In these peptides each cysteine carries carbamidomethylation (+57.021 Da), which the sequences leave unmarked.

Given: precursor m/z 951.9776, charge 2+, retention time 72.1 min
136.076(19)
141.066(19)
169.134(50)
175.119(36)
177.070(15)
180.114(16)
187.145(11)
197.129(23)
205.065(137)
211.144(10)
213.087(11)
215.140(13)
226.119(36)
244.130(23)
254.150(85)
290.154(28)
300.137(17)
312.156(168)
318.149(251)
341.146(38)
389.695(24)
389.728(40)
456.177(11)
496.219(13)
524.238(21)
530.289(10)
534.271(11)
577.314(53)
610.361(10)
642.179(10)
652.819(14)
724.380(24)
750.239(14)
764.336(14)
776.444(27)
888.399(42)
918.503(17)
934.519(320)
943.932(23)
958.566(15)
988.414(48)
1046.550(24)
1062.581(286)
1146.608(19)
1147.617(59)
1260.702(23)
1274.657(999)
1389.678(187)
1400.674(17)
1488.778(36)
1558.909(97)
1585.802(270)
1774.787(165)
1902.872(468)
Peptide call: M[+15.9949]GLPVDPDQPLFGMITR (99%)
Modified residues: oxidation on M1 | Precursor mass error: +1.4 ppm | Share of listed intensity explained: 71% | Bonds covered: 9 of 16 | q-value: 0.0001 | Stretches of unproven order: M1-G2, P4-V5, P7-D8, P10-L11, G13-T16
Annotation:
mz,ion
175.119,y1
577.314,y5
724.380,y6
934.519,y8
1062.581,y9
1274.657,y11
1389.678,y12
1585.802,y14
205.065,b2
318.149,b3
141.066,b2-CH4SO
254.150,b3-CH4SO
300.137,b3-H2O
177.070,a2
290.154,a3
169.134,int PV-CO
187.145,int IT-CO
197.129,int PV
211.144,int LP
213.087,int DP
215.140,int IT
226.119,int QP
312.156,int PVD
341.146,int PDQ
456.177,int DPDQ
524.238,int PVDPD

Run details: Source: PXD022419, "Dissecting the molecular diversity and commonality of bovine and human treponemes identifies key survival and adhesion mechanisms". Sample details: organism: Treponema phagedenis; material: cell pellet. The sample was digested using trypsin. Spectra were acquired on Q Exactive.